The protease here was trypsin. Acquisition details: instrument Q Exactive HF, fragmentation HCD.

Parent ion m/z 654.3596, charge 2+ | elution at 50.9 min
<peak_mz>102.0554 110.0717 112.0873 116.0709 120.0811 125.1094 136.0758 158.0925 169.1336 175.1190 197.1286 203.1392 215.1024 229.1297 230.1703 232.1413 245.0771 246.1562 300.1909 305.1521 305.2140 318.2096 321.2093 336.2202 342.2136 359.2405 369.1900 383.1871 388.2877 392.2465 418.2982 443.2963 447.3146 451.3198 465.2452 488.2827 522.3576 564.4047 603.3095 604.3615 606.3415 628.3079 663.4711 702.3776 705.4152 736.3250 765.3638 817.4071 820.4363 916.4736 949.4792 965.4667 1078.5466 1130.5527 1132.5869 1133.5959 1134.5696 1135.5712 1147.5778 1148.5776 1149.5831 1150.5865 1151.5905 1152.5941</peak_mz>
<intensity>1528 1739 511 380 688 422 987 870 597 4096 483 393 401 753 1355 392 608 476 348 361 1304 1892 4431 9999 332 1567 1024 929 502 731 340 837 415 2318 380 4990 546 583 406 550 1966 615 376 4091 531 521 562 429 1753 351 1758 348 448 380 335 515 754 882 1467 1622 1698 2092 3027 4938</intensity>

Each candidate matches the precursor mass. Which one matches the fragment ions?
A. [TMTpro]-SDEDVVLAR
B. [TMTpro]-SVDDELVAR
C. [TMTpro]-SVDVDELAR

Chosen: C ([TMTpro]-SVDVDELAR). Matched fragment ions of the b and y series: 7 for A, 8 for B and 14 for C.

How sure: very high, 99%
Peak assignments:
ion	m/z
y4+	488.2827
y1+	175.1190
y6+	702.3776
b3+	606.3415
b6+	949.4792
b5+	820.4363
y3+	359.2405
immonium E	102.0554
whole tag	305.2140
y1-NH3+	158.0925
y2-NH3+	229.1297
b1+	392.2465
b4+	705.4152
b8+	1133.5959
immonium R-NH3	112.0873
y2+	246.1562
y7+	817.4071
y5+	603.3095
y8+	916.4736
y3-NH3+	342.2136